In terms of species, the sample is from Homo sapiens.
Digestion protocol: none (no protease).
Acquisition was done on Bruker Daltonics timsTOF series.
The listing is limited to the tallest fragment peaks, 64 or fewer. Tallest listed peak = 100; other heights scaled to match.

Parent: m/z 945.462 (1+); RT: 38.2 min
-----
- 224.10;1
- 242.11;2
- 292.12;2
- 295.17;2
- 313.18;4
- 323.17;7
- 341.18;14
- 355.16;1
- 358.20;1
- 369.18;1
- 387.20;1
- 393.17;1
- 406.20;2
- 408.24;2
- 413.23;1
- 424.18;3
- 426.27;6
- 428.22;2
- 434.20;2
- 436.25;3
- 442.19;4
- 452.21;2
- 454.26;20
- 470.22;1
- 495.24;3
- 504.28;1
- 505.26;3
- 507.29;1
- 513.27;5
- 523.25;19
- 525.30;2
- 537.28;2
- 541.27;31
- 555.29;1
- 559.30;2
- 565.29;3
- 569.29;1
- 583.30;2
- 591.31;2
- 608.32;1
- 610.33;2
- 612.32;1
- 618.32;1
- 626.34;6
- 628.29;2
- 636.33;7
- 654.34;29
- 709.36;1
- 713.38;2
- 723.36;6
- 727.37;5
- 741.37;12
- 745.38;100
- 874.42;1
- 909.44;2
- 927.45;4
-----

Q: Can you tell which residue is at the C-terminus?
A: Tryptophan, i.e. W.

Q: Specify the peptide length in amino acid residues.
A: Length: 9 residues.

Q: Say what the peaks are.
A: 292.12 -> y2 +SW | 504.28 -> y4 +VI | 591.31 -> y5 +S | 745.38 -> y7 +PG | 874.42 -> y8 +E | 355.16 -> b4 | 442.19 -> b5 +S | 654.34 -> b7 +VI | 741.37 -> b8 +S | 387.20 -> y3-H2O | 727.37 -> y7-H2O | 424.18 -> b5-H2O | 523.25 -> b6-H2O | 636.33 -> b7-H2O | 723.36 -> b8-H2O | 626.34 -> a7 | 713.38 -> a8 | 927.45 -> prec-H2O | 224.10 -> int PGS-H2O | 242.11 -> int PGS | 341.18 -> int PGSV | 454.26 -> int PGSVI

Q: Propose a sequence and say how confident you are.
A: {"AEPGSVISW": "99%"}

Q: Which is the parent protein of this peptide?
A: Leukocyte immunoglobulin-like receptor subfamily A member 6 (LILRA6, Q6PI73), residues 33 to 41; the same sequence is also encoded elsewhere (other genes: 2).

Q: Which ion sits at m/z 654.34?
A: The identity of the m/z 654.34 peak is b7: the first 7 residues (AEPGSVI), charge 1+.

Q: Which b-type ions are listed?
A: b4, b5, b7 and b8.

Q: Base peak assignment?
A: m/z 745.38: y7, the last 7 residues (PGSVISW), charge 1+.